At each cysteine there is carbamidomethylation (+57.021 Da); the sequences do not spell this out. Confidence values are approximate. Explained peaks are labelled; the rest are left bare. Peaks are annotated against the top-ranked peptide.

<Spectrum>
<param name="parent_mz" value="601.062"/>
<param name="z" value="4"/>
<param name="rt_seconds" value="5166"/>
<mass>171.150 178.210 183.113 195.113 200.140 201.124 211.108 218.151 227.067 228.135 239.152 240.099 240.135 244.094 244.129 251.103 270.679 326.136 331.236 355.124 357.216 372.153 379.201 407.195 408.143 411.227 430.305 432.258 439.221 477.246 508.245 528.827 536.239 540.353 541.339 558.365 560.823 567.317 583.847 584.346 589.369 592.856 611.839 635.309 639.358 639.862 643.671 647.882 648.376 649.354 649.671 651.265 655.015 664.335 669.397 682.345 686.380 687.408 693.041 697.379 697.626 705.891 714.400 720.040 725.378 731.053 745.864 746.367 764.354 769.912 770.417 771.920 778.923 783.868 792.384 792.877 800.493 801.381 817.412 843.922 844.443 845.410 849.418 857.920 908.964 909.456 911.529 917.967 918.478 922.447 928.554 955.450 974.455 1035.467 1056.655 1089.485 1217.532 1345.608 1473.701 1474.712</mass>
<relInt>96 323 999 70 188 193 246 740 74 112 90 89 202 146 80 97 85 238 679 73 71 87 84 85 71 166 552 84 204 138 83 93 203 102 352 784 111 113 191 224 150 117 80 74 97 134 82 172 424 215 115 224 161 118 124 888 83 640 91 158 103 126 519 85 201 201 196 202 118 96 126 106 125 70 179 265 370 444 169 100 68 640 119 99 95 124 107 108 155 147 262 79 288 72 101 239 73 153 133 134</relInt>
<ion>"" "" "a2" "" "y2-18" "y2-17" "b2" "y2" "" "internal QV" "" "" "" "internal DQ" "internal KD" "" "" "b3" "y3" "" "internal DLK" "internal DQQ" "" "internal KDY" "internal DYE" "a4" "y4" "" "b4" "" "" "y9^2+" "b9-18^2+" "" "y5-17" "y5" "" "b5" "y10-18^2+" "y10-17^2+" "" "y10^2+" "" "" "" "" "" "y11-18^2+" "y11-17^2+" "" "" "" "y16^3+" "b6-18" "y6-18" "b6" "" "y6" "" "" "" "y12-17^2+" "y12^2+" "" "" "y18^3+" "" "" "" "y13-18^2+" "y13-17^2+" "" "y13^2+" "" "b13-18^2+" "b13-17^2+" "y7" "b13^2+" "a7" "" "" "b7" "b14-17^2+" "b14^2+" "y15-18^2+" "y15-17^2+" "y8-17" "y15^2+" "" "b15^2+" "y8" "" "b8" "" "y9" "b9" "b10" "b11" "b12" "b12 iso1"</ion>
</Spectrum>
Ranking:
- (-18.01)-EVDLKDYEDQQKQLEQVIAK | fair
Precursor neutral mass: 2400.219 Da

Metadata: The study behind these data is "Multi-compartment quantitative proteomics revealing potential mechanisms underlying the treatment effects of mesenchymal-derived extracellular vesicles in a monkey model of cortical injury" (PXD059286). This one is from Macaca mulatta. Sample conditions: material: depleted plasma; health: cortical injury of primary motor cortex; time: 14 days after injury (before second infusion). Proteolytic enzyme: trypsin. The instrument was Orbitrap Fusion Lumos, and the fragmentation method was HCD.